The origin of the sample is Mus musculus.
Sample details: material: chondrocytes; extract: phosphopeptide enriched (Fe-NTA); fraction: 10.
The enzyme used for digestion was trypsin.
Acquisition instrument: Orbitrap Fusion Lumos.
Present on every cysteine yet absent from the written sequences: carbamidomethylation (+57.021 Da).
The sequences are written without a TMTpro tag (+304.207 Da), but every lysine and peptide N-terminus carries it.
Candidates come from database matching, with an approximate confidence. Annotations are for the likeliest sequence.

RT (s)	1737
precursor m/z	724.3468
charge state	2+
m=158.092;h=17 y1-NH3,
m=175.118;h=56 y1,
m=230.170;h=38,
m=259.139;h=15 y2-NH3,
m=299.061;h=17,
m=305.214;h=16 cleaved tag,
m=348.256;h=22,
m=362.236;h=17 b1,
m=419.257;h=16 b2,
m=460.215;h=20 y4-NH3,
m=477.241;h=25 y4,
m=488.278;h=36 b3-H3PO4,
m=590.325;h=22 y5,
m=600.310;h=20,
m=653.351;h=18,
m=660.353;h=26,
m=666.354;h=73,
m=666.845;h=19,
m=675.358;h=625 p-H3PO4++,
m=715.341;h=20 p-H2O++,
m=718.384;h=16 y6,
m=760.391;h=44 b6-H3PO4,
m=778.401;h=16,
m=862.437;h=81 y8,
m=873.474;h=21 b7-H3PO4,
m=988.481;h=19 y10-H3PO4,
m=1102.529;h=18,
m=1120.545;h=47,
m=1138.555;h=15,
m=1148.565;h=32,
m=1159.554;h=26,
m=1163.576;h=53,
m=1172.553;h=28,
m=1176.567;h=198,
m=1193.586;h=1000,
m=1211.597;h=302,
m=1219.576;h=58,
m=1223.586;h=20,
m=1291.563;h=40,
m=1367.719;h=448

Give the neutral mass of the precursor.
1446.679 Da; that is (m/z − 1.00728) times 2.

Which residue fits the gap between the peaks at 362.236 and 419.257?
Taking the difference yields 57.021, in agreement with glycine (G), residue mass 57.021.

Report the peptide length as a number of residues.
It contains 11 residues.

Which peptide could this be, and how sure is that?
GGS(+79.97)GSQINSTR
Reliability: 0.98

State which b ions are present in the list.
b1 and b2.

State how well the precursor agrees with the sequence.
The calculated m/z comes out at 724.3467, for an error of +0.1 ppm.

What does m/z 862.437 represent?
That peak, m/z 862.437, is y8: the last 8 residues (GSQINSTR), charge 1+.

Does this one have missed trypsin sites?
No, none.